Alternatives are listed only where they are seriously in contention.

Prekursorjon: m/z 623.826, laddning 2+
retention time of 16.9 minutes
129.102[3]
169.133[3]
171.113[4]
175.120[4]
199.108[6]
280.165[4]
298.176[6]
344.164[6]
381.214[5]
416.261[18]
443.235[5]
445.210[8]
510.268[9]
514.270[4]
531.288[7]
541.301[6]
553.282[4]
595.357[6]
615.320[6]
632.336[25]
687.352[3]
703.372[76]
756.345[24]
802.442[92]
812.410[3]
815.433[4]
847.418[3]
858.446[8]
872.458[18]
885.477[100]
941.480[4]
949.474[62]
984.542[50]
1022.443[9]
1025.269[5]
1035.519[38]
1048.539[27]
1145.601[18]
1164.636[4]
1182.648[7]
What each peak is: a2 171.11; y1 175.12; b2 199.11; b3-H2O 280.17; b3 298.18; internal PVM[+15.9949] 344.16; b4-CH4SO 381.21; y4 416.26; internal PVM[+15.9949]V 443.24; b4 445.21; internal PVM[+15.9949]VA 514.27; y5 531.29; b6 615.32; y6 632.34; y7 703.37; y8 802.44; y9-CH4SO 885.48; y9 949.47; y10-CH4SO 984.54; y10 1048.54; y11 1145.60
Leading candidate: TPVM[+15.9949]VATDVAAR (prob. 99%)
PTMs: oxidation on M4 | Chemical formula: C52H91N15O18S | Bonds covered: 9 of 11

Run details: The sample originates from Chlamydomonas reinhardtii. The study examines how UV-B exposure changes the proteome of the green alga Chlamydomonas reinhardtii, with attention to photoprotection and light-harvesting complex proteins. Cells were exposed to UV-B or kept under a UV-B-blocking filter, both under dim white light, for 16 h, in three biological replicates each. Cells disrupted with glass beads; membrane-enriched pellet solubilized in SDS/Laemmli, stacked in NuPAGE gel, in-gel trypsin digestion; nanoLC-MS/MS on a C18 column with 120-min gradient, Q Exactive HF, label-free. The proteins underwent trypsin digestion. MS instrument: Q Exactive HF.